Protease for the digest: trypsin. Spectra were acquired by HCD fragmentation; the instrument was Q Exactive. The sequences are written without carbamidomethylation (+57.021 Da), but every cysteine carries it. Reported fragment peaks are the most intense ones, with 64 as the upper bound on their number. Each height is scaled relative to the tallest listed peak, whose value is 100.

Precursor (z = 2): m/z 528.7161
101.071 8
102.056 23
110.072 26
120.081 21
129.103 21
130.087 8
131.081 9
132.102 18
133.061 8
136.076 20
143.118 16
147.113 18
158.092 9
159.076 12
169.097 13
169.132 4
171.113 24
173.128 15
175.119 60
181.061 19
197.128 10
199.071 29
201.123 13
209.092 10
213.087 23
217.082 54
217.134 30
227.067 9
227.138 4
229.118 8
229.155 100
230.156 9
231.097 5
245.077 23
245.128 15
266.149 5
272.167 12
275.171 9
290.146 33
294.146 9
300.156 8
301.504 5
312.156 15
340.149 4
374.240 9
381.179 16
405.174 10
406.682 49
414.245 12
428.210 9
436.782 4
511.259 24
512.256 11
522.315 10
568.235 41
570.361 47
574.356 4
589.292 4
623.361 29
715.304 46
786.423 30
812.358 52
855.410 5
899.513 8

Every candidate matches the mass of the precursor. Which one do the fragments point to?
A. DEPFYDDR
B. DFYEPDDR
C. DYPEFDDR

(A)
Compare the matched b and y ions: 8 for A, 3 for B and 3 for C.

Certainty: 99%
Peaks accounted for:
imm(E): 102.056
imm(F): 120.081
imm(Y): 136.076
y1-17: 158.092
y1: 175.119
a2: 217.082
b2-18: 227.067
b2: 245.077
y2: 290.146
y3: 405.174
y6^2: 406.682
y4: 568.235
y5: 715.304
y6: 812.358